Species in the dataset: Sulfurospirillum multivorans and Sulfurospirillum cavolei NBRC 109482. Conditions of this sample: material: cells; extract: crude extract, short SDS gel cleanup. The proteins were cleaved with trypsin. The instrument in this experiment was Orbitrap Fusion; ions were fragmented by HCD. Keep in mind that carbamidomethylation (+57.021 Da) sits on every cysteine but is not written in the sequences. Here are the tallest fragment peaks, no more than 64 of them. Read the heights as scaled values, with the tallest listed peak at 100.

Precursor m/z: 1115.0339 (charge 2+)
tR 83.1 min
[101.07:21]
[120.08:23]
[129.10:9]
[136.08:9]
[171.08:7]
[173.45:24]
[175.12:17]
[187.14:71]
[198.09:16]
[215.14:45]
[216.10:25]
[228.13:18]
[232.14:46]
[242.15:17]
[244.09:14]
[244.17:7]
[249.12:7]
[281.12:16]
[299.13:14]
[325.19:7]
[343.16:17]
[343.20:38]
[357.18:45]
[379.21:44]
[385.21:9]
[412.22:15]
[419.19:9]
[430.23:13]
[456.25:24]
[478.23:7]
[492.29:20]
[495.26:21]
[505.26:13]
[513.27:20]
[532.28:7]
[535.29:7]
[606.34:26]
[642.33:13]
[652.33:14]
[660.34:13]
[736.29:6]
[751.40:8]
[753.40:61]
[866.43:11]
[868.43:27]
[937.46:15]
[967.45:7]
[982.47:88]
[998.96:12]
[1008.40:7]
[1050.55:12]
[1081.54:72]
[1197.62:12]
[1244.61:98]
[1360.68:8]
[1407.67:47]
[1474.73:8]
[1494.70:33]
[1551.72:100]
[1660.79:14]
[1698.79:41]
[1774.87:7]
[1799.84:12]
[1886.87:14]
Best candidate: TLQSTFGSYYVNDFNLFGR
Estimated probability: 0.99
Close rivals: none
PTMs: none
Calculated monoisotopic mass: 2228.0538 Da
Precursor error: -0.3 ppm
Intensity explained: 74%
Bond coverage: 17 of 18
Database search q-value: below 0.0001
Precursor neutral mass: 2228.053 Da
Residues the ladder does not order: T1-L2
Peak identities: 175.12 -> y1, 232.14 -> y2, 379.21 -> y3, 492.29 -> y4, 606.34 -> y5, 753.40 -> y6, 868.43 -> y7, 982.47 -> y8, 1081.54 -> y9, 1244.61 -> y10, 1407.67 -> y11, 1494.70 -> y12, 1551.72 -> y13, 1698.79 -> y14, 1799.84 -> y15, 1886.87 -> y16, 215.14 -> b2, 343.20 -> b3, 430.23 -> b4, 998.96 -> y17-H2O^2, 325.19 -> b3-H2O, 412.22 -> b4-H2O, 513.27 -> b5-H2O, 660.34 -> b6-H2O, 967.45 -> b9-H2O, 187.14 -> a2, 198.09 -> int. QS-H2O, 216.10 -> int. QS, 228.13 -> int. NL, 242.15 -> int. LQ, 249.12 -> int. TF, 101.07 -> imm Q, 120.08 -> imm F, 136.08 -> imm Y